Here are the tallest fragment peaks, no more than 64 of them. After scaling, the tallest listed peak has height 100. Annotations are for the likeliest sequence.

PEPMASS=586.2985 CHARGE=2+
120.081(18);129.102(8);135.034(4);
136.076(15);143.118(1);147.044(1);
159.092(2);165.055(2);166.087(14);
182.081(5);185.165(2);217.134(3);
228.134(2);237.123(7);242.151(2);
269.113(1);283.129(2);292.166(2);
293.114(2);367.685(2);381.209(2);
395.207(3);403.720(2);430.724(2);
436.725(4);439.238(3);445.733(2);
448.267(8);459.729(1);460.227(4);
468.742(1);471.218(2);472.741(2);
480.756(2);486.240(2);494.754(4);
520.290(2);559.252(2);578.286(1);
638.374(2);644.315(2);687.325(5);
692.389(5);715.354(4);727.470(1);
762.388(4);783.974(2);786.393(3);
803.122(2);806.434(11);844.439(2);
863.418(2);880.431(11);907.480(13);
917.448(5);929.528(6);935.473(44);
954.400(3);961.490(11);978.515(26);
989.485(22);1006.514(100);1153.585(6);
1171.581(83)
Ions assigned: 166.087 y1 +F, 237.123 y2 +A, 880.431 y7, 292.166 b2 +YK, 448.267 b3 +R, 692.389 b5 +PF, 806.434 b6 +N, 403.720 b6++, 935.473 b7 +E, 1006.514 b8 +A, 395.207 b6-NH3++, 459.729 b7-NH3++, 989.485 b8-NH3, 494.754 b8-H2O++, 907.480 a7, 978.515 a8, 559.252 int. PFNEA, 120.081 imm. F, 136.076 imm. Y
Top candidate: YKRPFNEAF - almost certain
PTMs: none
Molecular formula: C56H78N14O14
Monoisotopic mass: 1170.5822 Da
Intensity explained: 59%
Bonds covered: 6 of 8
Source protein: Serine palmitoyltransferase 2 (SPTLC2, O15270)
Protein positions: 55-63
Neutral mass: 1170.582 Da
Order taken from the database: Y1-K2, P4-F5

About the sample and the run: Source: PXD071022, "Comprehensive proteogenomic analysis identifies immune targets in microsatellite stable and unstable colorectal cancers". The sample material stems from Homo sapiens. Conditions of this sample: material: primary tumor tissue (colon); clinical group: colorectal adenocarcinoma; extract: HLA class I peptides (W6/32 immunoprecipitation). The peptides were analyzed without enzymatic digestion. The peptides were measured on Orbitrap Ascend.